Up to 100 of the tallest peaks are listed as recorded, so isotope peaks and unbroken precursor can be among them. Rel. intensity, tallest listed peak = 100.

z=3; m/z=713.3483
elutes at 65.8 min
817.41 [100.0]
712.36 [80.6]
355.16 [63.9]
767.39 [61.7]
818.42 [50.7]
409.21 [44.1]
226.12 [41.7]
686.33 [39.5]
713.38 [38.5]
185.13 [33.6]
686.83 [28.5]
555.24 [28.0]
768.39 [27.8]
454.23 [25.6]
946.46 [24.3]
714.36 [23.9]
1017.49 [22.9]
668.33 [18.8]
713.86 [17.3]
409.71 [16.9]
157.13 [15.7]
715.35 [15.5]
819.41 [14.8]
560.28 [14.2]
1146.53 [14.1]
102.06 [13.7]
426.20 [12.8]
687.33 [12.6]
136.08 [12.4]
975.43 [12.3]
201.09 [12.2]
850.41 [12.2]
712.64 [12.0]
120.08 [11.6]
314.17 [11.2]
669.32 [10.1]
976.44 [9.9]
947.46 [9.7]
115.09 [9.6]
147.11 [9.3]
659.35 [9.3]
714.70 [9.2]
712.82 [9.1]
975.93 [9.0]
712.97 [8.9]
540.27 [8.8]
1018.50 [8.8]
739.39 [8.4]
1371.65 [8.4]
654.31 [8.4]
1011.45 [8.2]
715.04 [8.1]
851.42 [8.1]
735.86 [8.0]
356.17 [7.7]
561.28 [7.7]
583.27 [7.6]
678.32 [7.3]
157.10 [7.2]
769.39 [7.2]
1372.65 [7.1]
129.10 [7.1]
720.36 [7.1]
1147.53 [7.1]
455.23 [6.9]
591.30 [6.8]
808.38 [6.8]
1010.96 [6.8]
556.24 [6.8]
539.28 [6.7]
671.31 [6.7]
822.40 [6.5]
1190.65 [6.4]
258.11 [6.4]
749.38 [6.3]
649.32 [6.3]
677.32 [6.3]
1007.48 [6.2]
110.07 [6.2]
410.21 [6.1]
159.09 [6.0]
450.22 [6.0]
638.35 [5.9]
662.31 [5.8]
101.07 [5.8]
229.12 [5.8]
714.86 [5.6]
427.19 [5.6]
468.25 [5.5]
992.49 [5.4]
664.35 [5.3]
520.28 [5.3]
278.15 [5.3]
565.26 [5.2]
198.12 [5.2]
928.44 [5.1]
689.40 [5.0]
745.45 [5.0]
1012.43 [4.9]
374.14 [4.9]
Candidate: LAEPQEVPQEAEPAEELMK (confidence 0.99)
PTMs: none; Elemental formula: C92H148N22O34S; Calculated mass: 2137.0249 Da; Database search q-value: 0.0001; From protein: A-kinase anchor protein 12 (Akap12, Q5QD51); Position in protein: 433-451; Taxon: Rattus norvegicus; Residues the ladder does not order: L1-A2, P4-Q5, P8-Q9, E16-L17
Explained peaks: 147.11 -> y1, 278.15 -> y2, 520.28 -> y4, 649.32 -> y5, 720.36 -> y6, 817.41 -> y7, 409.21 -> y7^2+, 946.46 -> y8, 1017.49 -> y9, 1146.53 -> y10, 1371.65 -> y12, 686.33 -> y12^2+, 735.86 -> y13^2+, 185.13 -> b2, 314.17 -> b3, 539.28 -> b5, 668.33 -> b6, 767.39 -> b7, 129.10 -> y1-18, 928.44 -> y8-18, 565.26 -> y10-17^2+, 677.32 -> y12-18^2+, 749.38 -> b7-18, 157.13 -> a2, 198.12 -> internal PQ-28, 201.09 -> internal AE, 226.12 -> internal PQ, 229.12 -> internal EV, 258.11 -> internal QE, 355.16 -> internal EPQ, 426.20 -> internal AEPQ, 454.23 -> internal PQEV, 555.24 -> internal PQEAE, 671.31 -> internal PAEELM, 101.07 -> imm Q, 102.06 -> imm E, 356.17 -> internal EPQ iso1, 409.71 -> y7^2+ iso1, 410.21 -> y7^2+ iso2, 455.23 -> internal PQEV iso1, 556.24 -> internal PQEAE iso1, 686.83 -> y12^2+ iso1, 687.33 -> y12^2+ iso2, 768.39 -> b7 iso1, 769.39 -> b7 iso2, 818.42 -> y7 iso1, 819.41 -> y7 iso2, 947.46 -> y8 iso1, 1018.50 -> y9 iso1, 1147.53 -> y10 iso1, 1372.65 -> y12 iso1

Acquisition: Species sampled: Rattus norvegicus. The sample: strain: Sprague-Dawley; material: primary hippocampal neurons; extract: streptavidin pull-down of biotinylated proteins. enzyme=trypsin. For these spectra the fragmentation method was HCD.